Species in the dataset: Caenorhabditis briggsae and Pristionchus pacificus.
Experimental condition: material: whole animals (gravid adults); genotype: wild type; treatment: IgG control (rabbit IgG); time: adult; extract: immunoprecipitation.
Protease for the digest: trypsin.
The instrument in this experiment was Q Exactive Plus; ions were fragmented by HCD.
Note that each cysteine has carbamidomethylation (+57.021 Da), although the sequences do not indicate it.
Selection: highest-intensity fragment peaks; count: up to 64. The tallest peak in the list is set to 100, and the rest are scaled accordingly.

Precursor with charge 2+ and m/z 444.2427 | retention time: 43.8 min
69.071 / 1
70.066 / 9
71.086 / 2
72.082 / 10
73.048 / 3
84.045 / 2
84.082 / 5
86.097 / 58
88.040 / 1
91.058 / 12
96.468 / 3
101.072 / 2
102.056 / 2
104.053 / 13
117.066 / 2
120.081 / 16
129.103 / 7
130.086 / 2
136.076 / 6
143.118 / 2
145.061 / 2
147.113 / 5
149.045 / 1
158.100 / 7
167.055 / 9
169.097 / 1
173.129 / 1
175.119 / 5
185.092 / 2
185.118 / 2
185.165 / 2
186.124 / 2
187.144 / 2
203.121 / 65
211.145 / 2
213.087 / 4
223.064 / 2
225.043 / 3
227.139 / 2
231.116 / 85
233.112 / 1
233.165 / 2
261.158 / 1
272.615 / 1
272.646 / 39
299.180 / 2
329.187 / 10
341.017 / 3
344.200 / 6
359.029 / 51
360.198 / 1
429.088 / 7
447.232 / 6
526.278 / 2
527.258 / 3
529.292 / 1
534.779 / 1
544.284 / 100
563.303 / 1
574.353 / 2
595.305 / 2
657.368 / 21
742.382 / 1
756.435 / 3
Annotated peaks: 544.28 [y5] | 231.12 [b2] | 203.12 [a2] | 86.10 [imm. L/I] | 272.65 [y5++] | 657.37 [y6] | 104.05 [imm. M] | 72.08 [imm. V] | 329.19 [y6++] | 70.07 [imm. P] | 344.20 [b3] | 447.23 [y4] | 175.12 [y1] | 527.26 [y5-NH3] | 756.44 [y7] | 526.28 [y5-H2O] | 185.09 [internal PS] | 211.15 [internal IP] | 360.20 [y3]
Sequences that fit:
1. MVIPSANR (very high)
Mods: none
Chemical formula: C37H66N12O11S
Share of listed intensity explained: 70%
Cleavages seen: 6 of 7
Observed mass: 886.471 Da
Residues the ladder does not order: A6-N7